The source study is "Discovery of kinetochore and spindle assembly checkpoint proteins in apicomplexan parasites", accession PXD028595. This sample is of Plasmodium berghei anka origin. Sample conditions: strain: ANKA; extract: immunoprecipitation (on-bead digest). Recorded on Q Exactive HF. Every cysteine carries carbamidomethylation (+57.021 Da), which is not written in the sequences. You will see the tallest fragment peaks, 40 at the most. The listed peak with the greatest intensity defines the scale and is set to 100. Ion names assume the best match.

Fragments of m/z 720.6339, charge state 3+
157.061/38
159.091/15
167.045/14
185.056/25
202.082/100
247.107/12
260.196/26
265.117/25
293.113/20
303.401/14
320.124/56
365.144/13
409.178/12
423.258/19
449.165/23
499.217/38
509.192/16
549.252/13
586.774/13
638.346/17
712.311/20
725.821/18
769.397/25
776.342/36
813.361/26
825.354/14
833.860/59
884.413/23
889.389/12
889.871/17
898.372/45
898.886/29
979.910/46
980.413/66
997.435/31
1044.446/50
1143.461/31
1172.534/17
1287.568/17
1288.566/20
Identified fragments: 260.196 [y2], 423.258 [y3], 638.346 [y5], 769.397 [y6], 884.413 [y7], 1044.446 [y8], 1172.534 [y9], 586.774 [y9++], 1287.568 [y10], 725.821 [y11++], 776.342 [y12++], 833.860 [y13++], 898.372 [y14++], 979.910 [y15++], 202.082 [b2], 365.144 [b3], 825.354 [y13-NH3++], 889.871 [y14-NH3++], 185.056 [b2-NH3], 247.107 [int(TY-H2O)], 265.117 [int(TY)], 293.113 [int(YE)], 509.192 [int(YEDT)], 898.886 [y14++ iso1], 980.413 [y15++ iso1], 1288.566 [y10 iso1]
Assignment: SNYEDTYDKCDMNTYIK (prob. 99%)
Mods: only the fixed ones
Theoretical neutral mass: 2158.8823 Da
Precursor error: -1.1 ppm
Explained intensity: 69%
Cleavages seen: 13 of 16
Observed mass: 2158.880 Da